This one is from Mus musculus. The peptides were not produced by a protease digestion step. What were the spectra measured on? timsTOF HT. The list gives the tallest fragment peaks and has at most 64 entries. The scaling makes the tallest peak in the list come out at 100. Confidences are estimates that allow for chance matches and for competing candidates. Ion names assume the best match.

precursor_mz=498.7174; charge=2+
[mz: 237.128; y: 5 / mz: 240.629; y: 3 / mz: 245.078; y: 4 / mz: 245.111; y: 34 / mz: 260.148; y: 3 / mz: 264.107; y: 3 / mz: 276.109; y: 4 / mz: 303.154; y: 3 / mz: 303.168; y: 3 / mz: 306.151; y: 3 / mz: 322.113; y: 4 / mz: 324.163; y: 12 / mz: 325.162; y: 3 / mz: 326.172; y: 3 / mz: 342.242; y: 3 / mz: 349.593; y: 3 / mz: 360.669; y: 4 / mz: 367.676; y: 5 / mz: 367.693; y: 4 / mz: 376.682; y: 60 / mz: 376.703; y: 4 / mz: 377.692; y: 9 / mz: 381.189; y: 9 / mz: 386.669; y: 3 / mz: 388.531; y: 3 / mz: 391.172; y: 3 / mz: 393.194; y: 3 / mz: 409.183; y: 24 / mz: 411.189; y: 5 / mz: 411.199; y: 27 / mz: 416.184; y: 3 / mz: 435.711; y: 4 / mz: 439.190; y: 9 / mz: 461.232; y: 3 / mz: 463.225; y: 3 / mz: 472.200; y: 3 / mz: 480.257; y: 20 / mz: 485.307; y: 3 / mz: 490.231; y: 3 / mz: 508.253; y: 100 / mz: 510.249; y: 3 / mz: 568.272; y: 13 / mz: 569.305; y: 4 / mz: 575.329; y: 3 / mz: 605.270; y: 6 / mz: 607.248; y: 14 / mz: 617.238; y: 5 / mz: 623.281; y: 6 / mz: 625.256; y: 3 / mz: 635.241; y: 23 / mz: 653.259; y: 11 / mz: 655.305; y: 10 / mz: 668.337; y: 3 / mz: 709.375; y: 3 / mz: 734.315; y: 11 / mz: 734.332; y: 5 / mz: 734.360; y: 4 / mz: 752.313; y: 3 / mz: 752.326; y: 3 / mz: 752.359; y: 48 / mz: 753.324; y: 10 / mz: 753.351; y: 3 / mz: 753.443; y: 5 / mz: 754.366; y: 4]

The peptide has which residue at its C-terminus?
Glutamate (E).

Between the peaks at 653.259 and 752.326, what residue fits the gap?
A residue mass of 99.068, that of valine (V), matches the observed gap of 99.067.

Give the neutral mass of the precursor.
995.420 Da = 2 × (m/z − 1.00728).

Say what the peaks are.
- 245.111: y_2
- 568.272: y_5
- 655.305: y_6
- 752.359: y_7
- 376.682: y_7 2+
- 245.078: b_2
- 653.259: b_6
- 752.326: b_7
- 326.172: y_3-H2O
- 463.225: y_4-H2O
- 734.360: y_7-H2O
- 367.676: y_7-H2O 2+
- 635.241: b_6-H2O
- 734.315: b_7-H2O
- 416.184: b_8-H2O 2+
- 625.256: a_6
- 409.183: int. PSSH
- 411.199: int. SSHV
- 508.253: int. PSSHV

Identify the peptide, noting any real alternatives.
1. EDPSSHVPE - 99%

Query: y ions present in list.
y2, y5, y6 and y7.

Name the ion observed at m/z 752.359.
The ion y_7 accounts for m/z 752.359: the last 7 residues (PSSHVPE), charge 1+.

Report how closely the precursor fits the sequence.
The m/z calculates to 498.7171, so the error is +0.6 ppm.